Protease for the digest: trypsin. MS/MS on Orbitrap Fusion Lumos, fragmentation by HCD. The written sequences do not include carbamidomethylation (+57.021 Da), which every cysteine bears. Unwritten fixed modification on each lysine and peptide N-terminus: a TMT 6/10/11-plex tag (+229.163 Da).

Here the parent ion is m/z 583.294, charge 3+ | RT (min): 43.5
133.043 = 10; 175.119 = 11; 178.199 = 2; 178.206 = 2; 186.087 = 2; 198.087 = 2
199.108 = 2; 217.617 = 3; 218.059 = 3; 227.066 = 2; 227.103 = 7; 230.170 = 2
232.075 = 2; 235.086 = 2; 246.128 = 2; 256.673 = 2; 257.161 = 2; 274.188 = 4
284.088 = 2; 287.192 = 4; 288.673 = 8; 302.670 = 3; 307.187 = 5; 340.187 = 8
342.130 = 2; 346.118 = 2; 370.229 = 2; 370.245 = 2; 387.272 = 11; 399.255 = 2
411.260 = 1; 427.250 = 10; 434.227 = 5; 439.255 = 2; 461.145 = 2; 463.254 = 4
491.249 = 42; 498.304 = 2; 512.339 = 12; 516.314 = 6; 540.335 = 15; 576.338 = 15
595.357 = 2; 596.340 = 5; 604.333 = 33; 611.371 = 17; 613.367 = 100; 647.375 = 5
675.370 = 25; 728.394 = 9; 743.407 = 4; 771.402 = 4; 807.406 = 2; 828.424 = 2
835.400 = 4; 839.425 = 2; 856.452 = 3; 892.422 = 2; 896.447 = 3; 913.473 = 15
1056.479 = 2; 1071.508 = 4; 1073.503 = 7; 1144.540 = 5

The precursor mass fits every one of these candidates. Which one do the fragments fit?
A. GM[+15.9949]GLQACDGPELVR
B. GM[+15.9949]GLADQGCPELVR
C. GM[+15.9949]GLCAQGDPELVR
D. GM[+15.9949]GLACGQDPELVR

Option D: GM[+15.9949]GLACGQDPELVR. Totals of matched b and y ions: 11 for A, 13 for B, 14 for C and 18 for D.

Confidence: high, 99%
Fragment annotation: 133.04 immonium C(cam) | 175.12 y1 | 186.09 int(GQ) | 199.11 int(PE-CO) | 218.06 int(CG) | 227.10 int(PE) | 230.17 intact tag | 232.08 int(AC) | 257.16 y2-NH3 | 274.19 y2 | 287.19 b1 | 307.19 y5++ | 340.19 int(PEL) | 342.13 int(DPE) | 346.12 int(CGQ) | 370.23 b2-CH4SO | 370.25 y3-NH3 | 387.27 y3 | 427.25 b3-CH4SO | 434.23 b2 | 439.26 int(PELV) | 461.15 int(CGQD) | 463.25 a3 | 491.25 b3 | 498.30 y4-H2O | 516.31 y4 | 540.34 b4-CH4SO | 576.34 a4 | 595.36 y5-H2O | 596.34 y5-NH3 | 604.33 b4 | 611.37 b5-CH4SO | 613.37 y5 | 647.38 a5 | 675.37 b5 | 728.39 y6 | 771.40 b6-CH4SO | 807.41 a6 | 828.42 b7-CH4SO | 835.40 b6 | 839.43 y7-NH3 | 856.45 y7 | 892.42 b7 | 896.45 y8-NH3 | 913.47 y8 | 1056.48 y9-NH3 | 1071.51 b9-CH4SO | 1073.50 y9 | 1144.54 y10